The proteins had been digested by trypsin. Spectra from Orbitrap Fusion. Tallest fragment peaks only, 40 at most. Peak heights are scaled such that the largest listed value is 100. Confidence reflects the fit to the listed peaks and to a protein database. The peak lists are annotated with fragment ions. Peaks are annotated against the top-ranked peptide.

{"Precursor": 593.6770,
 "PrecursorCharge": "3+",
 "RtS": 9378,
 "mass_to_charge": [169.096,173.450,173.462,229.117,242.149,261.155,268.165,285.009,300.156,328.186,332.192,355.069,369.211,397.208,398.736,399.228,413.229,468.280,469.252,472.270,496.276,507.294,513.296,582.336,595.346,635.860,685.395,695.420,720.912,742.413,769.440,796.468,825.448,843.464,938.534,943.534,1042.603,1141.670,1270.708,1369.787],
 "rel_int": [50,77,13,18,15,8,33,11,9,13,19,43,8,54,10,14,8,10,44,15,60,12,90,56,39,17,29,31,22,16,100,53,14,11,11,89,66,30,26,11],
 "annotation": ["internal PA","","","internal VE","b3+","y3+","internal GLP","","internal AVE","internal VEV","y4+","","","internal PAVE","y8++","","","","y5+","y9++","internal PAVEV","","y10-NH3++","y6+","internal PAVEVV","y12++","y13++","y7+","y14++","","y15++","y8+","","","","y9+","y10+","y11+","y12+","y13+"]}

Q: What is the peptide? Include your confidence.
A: AGLPAVEVVFTILHAGGK
Certainty: high